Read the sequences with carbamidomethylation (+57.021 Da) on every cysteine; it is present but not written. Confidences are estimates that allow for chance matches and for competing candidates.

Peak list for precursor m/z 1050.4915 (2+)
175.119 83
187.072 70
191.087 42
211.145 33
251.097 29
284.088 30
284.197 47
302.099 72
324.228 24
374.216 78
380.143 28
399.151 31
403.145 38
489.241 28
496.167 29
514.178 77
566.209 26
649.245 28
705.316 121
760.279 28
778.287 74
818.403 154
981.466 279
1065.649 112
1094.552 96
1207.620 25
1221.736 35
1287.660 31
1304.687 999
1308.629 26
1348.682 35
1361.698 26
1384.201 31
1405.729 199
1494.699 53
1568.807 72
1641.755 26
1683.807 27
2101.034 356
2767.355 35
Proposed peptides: {"ETGEDYTPLLYLSEDQAR": "high"}
Mods: none | Elemental formula: C91H138N22O35 | Calculated mass: 2098.9695 Da | Precursor error: -0.5 ppm | Intensity explained: 73% | Bond coverage: 12 of 17 | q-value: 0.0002 | Species: Streptomyces rimosus | Neutral mass: 2098.968 Da | Order not shown by the fragments: E1-E4, S13-E14, Q16-A17
Fragment annotation:
  175.119 y(1)+
  187.072 internal-GE
  211.145 internal-PL
  284.088 internal-GED-H2O
  302.099 internal-GED
  324.228 internal-PLL
  374.216 y(3)+
  380.143 internal-DYT
  399.151 b(4)-H2O+
  403.145 internal-TGED
  489.241 y(4)+
  514.178 b(5)-H2O+
  705.316 y(6)+
  778.287 b(7)-H2O+
  818.403 y(7)+
  981.466 y(8)+
  1094.552 y(9)+
  1207.620 y(10)+
  1287.660 y(11)-NH3+
  1304.687 y(11)+
  1405.729 y(12)+
  1568.807 y(13)+
  1683.807 y(14)+

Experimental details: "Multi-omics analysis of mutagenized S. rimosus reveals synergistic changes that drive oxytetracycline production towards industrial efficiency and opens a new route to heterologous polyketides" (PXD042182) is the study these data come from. The biological source of the sample is Streptomyces rimosus subsp. rimosus. Recorded for this sample: material: cells. The proteins were cleaved with trypsin. Spectra were acquired on Q Exactive HF. Note that fragments of known charge are reported as if singly charged.